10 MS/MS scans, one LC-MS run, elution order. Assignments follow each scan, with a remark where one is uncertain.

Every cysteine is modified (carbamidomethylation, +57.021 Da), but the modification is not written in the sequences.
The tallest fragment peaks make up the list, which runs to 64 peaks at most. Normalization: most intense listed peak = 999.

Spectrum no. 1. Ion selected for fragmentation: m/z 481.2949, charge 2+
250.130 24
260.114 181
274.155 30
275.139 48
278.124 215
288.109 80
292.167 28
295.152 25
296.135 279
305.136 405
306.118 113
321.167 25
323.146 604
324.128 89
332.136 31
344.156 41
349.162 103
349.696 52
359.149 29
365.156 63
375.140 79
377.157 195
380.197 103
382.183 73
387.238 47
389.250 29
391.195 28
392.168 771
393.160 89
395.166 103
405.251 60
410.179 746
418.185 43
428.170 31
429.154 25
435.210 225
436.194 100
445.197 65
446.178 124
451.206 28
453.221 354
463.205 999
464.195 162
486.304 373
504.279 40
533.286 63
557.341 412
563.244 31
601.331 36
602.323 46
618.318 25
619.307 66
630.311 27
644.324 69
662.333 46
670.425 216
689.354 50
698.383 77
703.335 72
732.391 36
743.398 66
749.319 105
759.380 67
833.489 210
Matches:
  KYLPVSVR (90%)
Modified residues: none
Order not shown by the fragments: P4-R8
Annotated peaks: 274.155 is b2-H2O, 275.139 is b2-NH3, 292.167 is b2, 387.238 is b3-H2O, 405.251 is b3, 557.341 is y5, 670.425 is y6, 833.489 is y7
Probable second peptide in the scan: LSEKADVPDPTLR/3 at m/z 480.93, with 389.250 is y3, 486.304 is y4, 601.331 is y5, 644.324 is b6, 698.383 is y6, 743.398 is b7

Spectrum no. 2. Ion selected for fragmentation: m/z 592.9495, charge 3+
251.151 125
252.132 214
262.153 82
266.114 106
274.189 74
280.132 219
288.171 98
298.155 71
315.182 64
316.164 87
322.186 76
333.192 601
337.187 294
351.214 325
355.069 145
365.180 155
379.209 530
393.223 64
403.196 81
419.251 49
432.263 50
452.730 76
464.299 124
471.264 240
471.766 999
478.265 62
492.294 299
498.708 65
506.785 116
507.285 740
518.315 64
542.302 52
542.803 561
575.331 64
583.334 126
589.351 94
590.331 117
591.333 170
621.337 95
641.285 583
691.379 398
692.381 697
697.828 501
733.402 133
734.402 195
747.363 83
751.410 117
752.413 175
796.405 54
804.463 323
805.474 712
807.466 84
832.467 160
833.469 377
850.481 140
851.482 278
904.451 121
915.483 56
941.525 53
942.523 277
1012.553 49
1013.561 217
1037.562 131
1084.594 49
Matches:
  EGPVLVWCSSDRESR (90%)
Modified residues: only the fixed ones
Order not shown by the fragments: E1-P3, V6-W7, C8-E13, S14-R15
Annotated peaks: 262.153 is y2, 266.114 is b3-H2O, 365.180 is b4-H2O, 478.265 is b5-H2O, 498.708 is y8(2+), 641.285 is y10(2+), 697.828 is y11(2+), 747.363 is y12(2+)

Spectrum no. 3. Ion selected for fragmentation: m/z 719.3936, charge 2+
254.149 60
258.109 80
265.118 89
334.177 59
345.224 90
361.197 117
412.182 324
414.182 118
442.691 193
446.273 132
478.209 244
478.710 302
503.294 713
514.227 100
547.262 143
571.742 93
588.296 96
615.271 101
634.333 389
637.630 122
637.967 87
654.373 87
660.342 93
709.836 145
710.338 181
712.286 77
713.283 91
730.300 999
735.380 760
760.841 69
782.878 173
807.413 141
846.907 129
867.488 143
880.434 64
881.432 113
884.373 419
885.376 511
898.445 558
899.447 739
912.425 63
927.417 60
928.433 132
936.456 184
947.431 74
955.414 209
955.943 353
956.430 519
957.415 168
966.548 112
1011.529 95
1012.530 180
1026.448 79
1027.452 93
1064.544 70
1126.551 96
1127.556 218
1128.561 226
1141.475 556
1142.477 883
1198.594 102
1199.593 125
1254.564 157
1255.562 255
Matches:
  ALESAVNVASHALR (60%)
  something else (40%)
Annotated peaks: 654.373 is y6, 867.488 is y8, 966.548 is y9
Probable second peptide in the scan: RAEEEDPGAADLYTMGTVAR/3 at m/z 718.00, with 345.224 is y3, 446.273 is y4, 503.294 is y5, 615.271 is b5, 634.333 is y6, 730.300 is b6, 735.380 is y7, 884.373 is b8, 898.445 is y8, 955.414 is b9, 1011.529 is y9, 1026.448 is b10, 1126.551 is y10, 1141.475 is b11, 1254.564 is b12

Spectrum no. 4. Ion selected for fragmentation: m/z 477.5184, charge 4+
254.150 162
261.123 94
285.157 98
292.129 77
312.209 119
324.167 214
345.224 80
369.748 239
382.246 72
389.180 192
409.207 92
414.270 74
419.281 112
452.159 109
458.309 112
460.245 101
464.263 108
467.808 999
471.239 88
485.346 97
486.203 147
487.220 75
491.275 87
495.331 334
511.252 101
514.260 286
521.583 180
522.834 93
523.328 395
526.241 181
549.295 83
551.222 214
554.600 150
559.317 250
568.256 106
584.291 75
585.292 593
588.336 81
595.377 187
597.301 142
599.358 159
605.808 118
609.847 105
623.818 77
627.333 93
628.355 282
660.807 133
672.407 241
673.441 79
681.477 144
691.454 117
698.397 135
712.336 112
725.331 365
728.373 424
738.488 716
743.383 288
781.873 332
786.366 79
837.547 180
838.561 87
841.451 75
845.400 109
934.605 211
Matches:
  NFSHVPYQPVGPVKLPK (90%)
Modified residues: none
Order not shown by the fragments: N1-H4, V5-Y7, P12-V13, K14-K17
Annotated peaks: 254.150 is int. PVG, 312.209 is y9(3+), 324.167 is int. SHV, 369.748 is y7(2+), 382.246 is int. GPVK, 389.180 is int. PYQ, 419.281 is y8(2+), 467.808 is y9(2+), 471.239 is int. FSHV, 485.346 is y4, 486.203 is b4, 523.328 is y10-NH3(2+), 568.256 is b5-NH3, 585.292 is b10(2+), 681.477 is y6, 738.488 is y7, 837.547 is y8, 845.400 is b7, 934.605 is y9

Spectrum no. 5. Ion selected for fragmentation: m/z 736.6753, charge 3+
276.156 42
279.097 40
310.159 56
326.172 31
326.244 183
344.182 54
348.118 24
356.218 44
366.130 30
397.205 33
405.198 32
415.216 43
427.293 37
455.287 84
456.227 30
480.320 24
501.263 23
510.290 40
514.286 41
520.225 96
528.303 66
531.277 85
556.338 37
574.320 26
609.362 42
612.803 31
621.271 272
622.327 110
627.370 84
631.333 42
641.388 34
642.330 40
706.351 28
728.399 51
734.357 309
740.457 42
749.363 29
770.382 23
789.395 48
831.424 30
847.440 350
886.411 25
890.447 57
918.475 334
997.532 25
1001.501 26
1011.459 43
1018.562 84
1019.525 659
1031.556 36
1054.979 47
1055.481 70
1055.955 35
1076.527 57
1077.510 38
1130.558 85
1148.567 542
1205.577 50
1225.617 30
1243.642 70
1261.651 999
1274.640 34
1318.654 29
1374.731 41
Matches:
  VSGGSDMQQLEWTFGSHSVR (90%)
Modified residues: none
Order not shown by the fragments: G3-Q9, G15-R20
Annotated peaks: 642.330 is y6, 789.395 is y7, 890.447 is y8, 1011.459 is y18(2+), 1054.979 is y19(2+), 1055.481 is y19(2+) iso1, 1076.527 is y9, 1205.577 is y10, 1318.654 is y11
Probable second peptide in the scan: VILETALLTDEEK/2 at m/z 737.40, with 276.156 is y2, 326.244 is b3, 405.198 is y3, 455.287 is b4, 520.225 is y4, 621.271 is y5, 627.370 is b6, 734.357 is y6, 740.457 is b7, 847.440 is y7, 918.475 is y8, 1019.525 is y9, 1148.567 is y10, 1261.651 is y11, 1374.731 is y12

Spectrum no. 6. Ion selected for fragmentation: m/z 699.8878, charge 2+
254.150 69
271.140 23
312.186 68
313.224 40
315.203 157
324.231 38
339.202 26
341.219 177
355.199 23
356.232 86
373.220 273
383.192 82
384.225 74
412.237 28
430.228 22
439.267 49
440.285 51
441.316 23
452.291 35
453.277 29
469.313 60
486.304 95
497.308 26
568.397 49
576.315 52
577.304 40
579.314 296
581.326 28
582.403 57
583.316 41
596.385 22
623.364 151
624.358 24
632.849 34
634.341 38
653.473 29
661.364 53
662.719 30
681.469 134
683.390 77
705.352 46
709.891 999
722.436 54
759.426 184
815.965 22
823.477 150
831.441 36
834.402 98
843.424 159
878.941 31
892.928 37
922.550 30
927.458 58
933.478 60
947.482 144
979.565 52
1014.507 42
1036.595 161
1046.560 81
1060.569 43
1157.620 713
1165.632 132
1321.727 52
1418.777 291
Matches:
  IQPLLEQFDPAK (99%)
Modified residues: none
Order not shown by the fragments: I1-Q2, P10-K12
Annotated peaks: 315.203 is y3, 324.231 is int. PLL, 339.202 is b3, 430.228 is y4, 452.291 is b4, 577.304 is y5, 579.314 is y10(2+), 581.326 is int. PLLEQ, 634.341 is y11-H2O(2+), 705.352 is y6, 834.402 is y7, 947.482 is y8, 1060.569 is y9, 1157.620 is y10
Probable second peptide in the scan: LKNLLVPGVEGGVTVHIPTR/3 at m/z 700.42, with 356.232 is b3, 373.220 is y3, 469.313 is b4, 486.304 is y4, 623.364 is y5, 681.469 is b6, 823.477 is y7, 922.550 is y8, 979.565 is y9, 1036.595 is y10, 1165.632 is y11, 1321.727 is y13, 1418.777 is y14

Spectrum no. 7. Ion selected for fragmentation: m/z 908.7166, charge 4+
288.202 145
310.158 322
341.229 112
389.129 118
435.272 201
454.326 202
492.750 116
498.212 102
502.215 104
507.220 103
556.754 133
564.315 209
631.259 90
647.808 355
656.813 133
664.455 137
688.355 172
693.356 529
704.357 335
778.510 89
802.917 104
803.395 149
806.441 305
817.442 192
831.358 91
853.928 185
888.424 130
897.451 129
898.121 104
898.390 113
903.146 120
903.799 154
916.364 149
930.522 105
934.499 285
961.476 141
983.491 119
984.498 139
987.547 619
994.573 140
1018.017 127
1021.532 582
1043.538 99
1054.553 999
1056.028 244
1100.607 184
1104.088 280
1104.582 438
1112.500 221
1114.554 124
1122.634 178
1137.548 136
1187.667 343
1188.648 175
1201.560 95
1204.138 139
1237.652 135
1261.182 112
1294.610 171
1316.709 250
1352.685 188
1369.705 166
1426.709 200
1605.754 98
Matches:
  EFTHADQSPVLSIVPATLAVEPKPDSEIDAEGLR (90%)
Modified residues: none
Order not shown by the fragments: E1-S8, P15-T17, L18-E21, P22-K23, P24-G32, L33-R34
Annotated peaks: 288.202 is y2, 498.212 is b9-H2O(2+), 507.220 is b9(2+), 556.754 is b10(2+), 647.808 is b12-H2O(2+), 656.813 is b12(2+), 704.357 is b13-H2O(2+), 802.917 is b15-NH3(2+), 897.451 is b17(2+), 916.364 is b8, 1054.553 is y20(2+), 1104.088 is y21(2+), 1104.582 is y21(2+) iso1, 1112.500 is b10, 1201.560 is y11, 1204.138 is y23(2+), 1294.610 is b12-H2O, 1426.709 is y13

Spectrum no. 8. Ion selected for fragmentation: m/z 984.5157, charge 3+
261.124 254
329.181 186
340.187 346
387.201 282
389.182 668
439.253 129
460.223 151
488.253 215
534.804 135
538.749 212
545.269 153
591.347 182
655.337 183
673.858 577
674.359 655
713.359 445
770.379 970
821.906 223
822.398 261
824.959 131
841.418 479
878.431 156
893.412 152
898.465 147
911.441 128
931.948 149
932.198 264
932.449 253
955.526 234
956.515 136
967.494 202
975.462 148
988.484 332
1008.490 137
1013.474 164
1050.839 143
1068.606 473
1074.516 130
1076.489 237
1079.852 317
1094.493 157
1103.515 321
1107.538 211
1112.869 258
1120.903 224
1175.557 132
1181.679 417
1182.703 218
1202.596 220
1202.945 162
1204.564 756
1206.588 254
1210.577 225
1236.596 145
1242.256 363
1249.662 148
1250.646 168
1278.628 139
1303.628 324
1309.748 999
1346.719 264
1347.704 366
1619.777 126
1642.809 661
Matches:
  KGISGIVDQGLLQPELVTDFAGPAGTPDR (99%)
Modified residues: none
Order not shown by the fragments: K1-G10, P14-L16, P23-A24, P27-R29
Annotated peaks: 340.187 is int. PEL, 387.201 is y3, 439.253 is int. PELV, 488.253 is y4, 534.804 is b11(2+), 545.269 is y5, 591.347 is b12(2+), 713.359 is y7, 770.379 is y8, 821.906 is y16(2+), 824.959 is b16(2+), 841.418 is y9, 955.526 is b10, 988.484 is y10, 1068.606 is b11, 1103.515 is y11, 1181.679 is b12, 1204.564 is y12, 1303.628 is y13, 1309.748 is b13, 1642.809 is y16

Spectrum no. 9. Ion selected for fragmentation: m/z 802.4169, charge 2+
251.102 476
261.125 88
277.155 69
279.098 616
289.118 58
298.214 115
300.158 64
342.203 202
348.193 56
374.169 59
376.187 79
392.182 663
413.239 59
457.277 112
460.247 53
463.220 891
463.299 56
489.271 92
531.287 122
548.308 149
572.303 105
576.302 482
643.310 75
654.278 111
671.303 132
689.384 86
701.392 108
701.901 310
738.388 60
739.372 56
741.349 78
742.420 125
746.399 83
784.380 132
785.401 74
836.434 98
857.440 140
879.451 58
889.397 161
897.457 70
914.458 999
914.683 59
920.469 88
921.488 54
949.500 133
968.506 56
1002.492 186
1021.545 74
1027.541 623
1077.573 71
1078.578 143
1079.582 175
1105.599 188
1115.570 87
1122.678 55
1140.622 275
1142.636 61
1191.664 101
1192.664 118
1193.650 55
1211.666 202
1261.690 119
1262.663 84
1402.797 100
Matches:
  DYLALIGDAVDNVPK at M+1 (90%)
Modified residues: none
Order not shown by the fragments: D1-Y2, D8-V10, N12-K15
Annotated peaks: 251.102 is a2, 277.155 is int. YL, 279.098 is b2, 298.214 is int. LAL, 348.193 is int. YLA, 374.169 is b3-H2O, 392.182 is b3, 457.277 is y4, 463.220 is b4, 548.308 is a5, 572.303 is y5, 576.302 is b5, 689.384 is b6, 746.399 is b7, 857.440 is y8, 914.458 is y9, 1027.541 is y10, 1140.622 is y11, 1193.650 is y12-H2O, 1211.666 is y12

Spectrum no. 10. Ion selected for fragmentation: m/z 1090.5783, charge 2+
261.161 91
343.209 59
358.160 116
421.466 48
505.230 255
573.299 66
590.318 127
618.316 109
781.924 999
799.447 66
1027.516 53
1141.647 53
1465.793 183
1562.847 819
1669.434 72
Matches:
  FLEDLPPEVIEVVELDAPR (90%)
Modified residues: none
Order not shown by the fragments: F1-L2, E3-D4, P7-D16, A17-R19
Annotated peaks: 261.161 is b2, 343.209 is y3, 358.160 is int. LED, 505.230 is b4, 590.318 is a5, 618.316 is b5, 781.924 is y14(2+), 1465.793 is y13, 1562.847 is y14

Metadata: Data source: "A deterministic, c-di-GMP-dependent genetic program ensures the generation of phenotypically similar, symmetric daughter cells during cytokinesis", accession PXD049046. The sample under study is from Myxococcus xanthus. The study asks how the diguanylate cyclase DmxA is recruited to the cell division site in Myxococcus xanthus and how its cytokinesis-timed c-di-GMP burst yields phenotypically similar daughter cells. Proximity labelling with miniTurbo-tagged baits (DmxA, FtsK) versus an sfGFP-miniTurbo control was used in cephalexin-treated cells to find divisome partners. Conditions of this sample: material: cells; treatment: biotin 100 µM and cephalexin 35 µg/ml; time: 4 h; medium: 1% CTT liquid medium; extract: streptavidin enrichment of biotinylated proteins, on-bead tryptic digest. Proteins were proteolysed with trypsin. The measurements used Orbitrap Exploris 480 as the mass spectrometer and HCD for fragmentation.